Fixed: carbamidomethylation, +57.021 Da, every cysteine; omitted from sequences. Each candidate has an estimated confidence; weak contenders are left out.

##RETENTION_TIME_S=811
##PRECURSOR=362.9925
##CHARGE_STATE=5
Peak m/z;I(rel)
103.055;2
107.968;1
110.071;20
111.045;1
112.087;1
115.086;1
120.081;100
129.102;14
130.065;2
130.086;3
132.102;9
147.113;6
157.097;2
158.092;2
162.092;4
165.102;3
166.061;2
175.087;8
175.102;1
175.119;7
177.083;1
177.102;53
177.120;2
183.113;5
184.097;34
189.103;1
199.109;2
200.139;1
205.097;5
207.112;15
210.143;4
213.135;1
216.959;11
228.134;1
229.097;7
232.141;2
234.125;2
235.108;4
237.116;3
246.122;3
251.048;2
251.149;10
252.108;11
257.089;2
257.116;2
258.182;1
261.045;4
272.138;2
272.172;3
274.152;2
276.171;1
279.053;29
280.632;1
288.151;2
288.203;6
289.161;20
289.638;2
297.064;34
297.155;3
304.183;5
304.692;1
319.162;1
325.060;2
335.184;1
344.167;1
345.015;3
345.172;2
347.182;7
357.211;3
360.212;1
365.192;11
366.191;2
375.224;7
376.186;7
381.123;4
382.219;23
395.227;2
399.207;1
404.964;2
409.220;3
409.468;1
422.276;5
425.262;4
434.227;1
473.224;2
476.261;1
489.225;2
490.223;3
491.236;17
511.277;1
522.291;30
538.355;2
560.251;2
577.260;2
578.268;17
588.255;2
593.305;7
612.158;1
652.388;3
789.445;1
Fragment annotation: 110.071 -> imm(H) | 251.149 -> b2 | 175.119 -> y1 | 593.305 -> y9-H2O(2+) | 288.203 -> y2 | 425.262 -> y3 | 652.388 -> y5 | 395.227 -> y6(2+) | 158.092 -> y1-NH3 | 434.227 -> y10(3+) | 789.445 -> y6 | 112.087 -> imm(R-NH3) | 213.135 -> y3(2+)
Leading candidate: LHLM(ox)PEGK(succ)HNLHLR (confidence 0.90)
Mods: oxidation on M4 and succinylation on K8; Formula: C79H127N25O22S; Precursor mass error: -2.6 ppm; Intensity explained: 10%; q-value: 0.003; Source protein: Serine hydrolase BPHL (Bphl, Q8R164)

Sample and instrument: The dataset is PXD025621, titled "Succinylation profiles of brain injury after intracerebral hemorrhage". Sample organism: Mus musculus. Experimental condition: strain: C57BL/6; material: brain tissue; treatment: sham (saline injection); time: 3 days after surgery; extract: succinyllysine-enriched peptides. The protease used was trypsin. Recorded with HCD fragmentation (instrument: Q Exactive HF).